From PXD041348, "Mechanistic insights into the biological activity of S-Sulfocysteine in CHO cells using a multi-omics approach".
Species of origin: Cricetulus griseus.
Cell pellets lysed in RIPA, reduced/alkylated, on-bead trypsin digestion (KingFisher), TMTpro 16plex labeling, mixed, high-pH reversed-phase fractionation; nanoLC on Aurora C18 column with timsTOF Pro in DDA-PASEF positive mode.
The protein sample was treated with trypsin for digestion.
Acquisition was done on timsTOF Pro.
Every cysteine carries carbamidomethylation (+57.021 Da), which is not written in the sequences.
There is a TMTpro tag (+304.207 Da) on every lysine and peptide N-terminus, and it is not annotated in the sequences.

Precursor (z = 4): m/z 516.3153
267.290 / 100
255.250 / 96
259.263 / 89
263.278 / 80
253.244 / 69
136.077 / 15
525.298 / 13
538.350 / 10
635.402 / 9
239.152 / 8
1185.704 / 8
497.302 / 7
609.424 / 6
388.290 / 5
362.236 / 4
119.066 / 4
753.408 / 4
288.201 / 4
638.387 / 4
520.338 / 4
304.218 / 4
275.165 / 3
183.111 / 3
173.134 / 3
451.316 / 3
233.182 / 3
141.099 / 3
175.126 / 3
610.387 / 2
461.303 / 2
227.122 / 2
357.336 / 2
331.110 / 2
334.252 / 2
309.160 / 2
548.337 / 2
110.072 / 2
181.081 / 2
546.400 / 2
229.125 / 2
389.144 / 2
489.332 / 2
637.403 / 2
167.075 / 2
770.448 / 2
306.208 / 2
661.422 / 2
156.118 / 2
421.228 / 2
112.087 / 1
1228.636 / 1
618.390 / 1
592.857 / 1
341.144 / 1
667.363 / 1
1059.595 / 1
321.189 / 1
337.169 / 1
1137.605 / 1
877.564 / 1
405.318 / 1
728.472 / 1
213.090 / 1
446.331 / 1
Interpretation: GYLDKLEPSK - 0.90
PTMs: only the fixed ones | Formula: C76[13C]21H159N15[15N]6O26 | Calculated mass: 2061.2292 Da | Precursor mass error: +1.4 ppm | Matched intensity: 14% | Observed mass: 2061.232 Da | Residues whose order the peaks leave open: L6-E7
Ion assignments:
136.077 Imm-Y
525.298 b2
538.350 y2
635.402 y3
1185.704 b5
497.302 a2
362.236 b1
753.408 b4
638.387 b3
520.338 y2-H2O
451.316 y1
610.387 a3